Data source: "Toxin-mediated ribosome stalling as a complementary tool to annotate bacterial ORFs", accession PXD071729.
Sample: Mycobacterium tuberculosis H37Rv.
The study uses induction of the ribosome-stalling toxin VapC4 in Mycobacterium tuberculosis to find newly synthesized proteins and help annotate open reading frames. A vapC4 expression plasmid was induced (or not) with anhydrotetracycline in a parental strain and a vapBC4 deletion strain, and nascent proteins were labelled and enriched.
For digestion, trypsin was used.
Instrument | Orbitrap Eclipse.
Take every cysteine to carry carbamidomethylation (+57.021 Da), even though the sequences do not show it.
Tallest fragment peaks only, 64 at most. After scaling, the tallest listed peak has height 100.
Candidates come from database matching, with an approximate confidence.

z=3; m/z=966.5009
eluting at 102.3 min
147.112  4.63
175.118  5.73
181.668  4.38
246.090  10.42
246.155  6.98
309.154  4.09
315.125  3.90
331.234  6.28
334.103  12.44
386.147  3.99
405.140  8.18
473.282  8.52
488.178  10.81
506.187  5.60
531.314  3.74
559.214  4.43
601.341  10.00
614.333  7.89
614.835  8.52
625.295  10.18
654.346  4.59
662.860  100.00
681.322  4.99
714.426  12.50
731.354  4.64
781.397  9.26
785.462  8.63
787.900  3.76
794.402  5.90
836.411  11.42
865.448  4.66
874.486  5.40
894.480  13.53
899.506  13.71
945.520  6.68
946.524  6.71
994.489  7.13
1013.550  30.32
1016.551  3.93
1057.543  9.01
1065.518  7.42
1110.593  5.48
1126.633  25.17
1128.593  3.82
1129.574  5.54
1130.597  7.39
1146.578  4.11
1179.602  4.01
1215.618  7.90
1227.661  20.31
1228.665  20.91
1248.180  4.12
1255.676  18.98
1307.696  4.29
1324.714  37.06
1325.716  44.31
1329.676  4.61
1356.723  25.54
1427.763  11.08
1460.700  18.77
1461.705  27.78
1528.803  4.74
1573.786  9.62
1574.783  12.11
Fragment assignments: y1 +K at 147.11; y3 +AL at 331.23; y5 +AE at 531.31; y8 +TEI at 874.49; y9 +A at 945.52; y10 +A at 1016.55; y11 +N at 1130.60; y12 +P at 1227.66; y12(2+) at 614.33; y13 +P at 1324.71; y13(2+) at 662.86; b2 +MN at 246.09; b7 at 836.41; b11 at 1146.58; b14 +AQD at 1460.70; b15 +L at 1573.79; y13-NH3 at 1307.70; y13-NH3(2+) at 654.35; b4-H2O at 386.15; int PPN at 309.15; y12(2+) isotope at 614.84; y9 isotope at 946.52; y12 isotope at 1228.67; y13 isotope at 1325.72; b14 isotope at 1461.71; b15 isotope at 1574.78
Plausible peptides:
  MNSAYIRPGGVAQDLPPNAATEIAEALK | 0.90
Molecular formula: C126H205N35O41S | Calculated monoisotopic mass: 2896.4753 Da | Bonds covered: 13 of 27 | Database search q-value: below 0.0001 | Taxon: Mycobacterium tuberculosis | Order taken from the database: M1-N2, S3-R7, P8-V11, A12-D14, T21-I23, A24-E25, A26-L27